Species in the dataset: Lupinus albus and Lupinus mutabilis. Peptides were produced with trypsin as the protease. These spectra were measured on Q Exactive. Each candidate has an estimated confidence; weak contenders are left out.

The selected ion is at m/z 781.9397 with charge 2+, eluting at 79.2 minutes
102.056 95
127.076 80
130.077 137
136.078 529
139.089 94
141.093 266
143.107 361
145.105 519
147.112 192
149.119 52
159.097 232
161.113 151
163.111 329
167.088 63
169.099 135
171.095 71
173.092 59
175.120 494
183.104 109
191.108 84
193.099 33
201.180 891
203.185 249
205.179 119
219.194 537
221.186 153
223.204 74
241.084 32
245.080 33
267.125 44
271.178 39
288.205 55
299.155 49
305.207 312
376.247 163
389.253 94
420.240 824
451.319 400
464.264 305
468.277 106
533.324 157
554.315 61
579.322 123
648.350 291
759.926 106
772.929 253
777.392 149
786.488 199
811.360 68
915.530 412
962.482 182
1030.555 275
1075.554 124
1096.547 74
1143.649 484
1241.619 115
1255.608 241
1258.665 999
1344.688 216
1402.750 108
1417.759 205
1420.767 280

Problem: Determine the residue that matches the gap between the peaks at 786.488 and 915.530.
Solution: They sit 129.042 apart, and that matches glutamate (E) (residue mass 129.043).

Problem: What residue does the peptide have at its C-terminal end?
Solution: Arginine, i.e. R.

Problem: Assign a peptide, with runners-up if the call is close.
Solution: (itraq8)-DIDEGQLVTLR - secure, 99%

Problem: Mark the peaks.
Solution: {"175.12": "y1", "288.21": "y2", "389.25": "y3", "786.49": "y7", "915.53": "y8", "1030.56": "y9", "1143.65": "y10", "420.24": "b1", "533.32": "b2", "648.35": "b3", "777.39": "b4", "962.48": "b6", "1075.55": "b7", "271.18": "y2-NH3", "1258.67": "b9-NH3", "772.93": "p-H2O(2+)", "102.06": "imm. E"}